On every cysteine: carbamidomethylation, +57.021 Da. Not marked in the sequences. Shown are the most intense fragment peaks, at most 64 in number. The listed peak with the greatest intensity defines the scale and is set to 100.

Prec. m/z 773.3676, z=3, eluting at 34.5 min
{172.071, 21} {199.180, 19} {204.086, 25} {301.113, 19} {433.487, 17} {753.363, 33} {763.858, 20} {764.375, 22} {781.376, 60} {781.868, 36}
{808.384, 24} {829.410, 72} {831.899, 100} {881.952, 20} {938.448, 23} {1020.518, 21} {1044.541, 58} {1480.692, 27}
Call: GNEAANVTGPDGEAVKGSPYAADK - 90%
Mods: none | Chemical formula: C97H152N28O38 | Calculated mass: 2317.0822 Da | Precursor mass error: -0.5 ppm | Intensity explained: 40% | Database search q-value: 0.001 | Precursor neutral mass: 2317.081 Da | Residues whose order the peaks leave open: G1-N2, N6-V7, G9-K16, G17-K24
Annotated peaks:
m/z 831.899: y17²⁺
m/z 781.376: y16²⁺
m/z 808.384: y8
m/z 938.448: y19²⁺
m/z 172.071: b2
m/z 301.113: b3

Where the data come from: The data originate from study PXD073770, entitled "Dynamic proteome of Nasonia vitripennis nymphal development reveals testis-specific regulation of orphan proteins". Species sampled: Nasonia vitripennis. The digestion used trypsin. These spectra were measured on Q Exactive HF.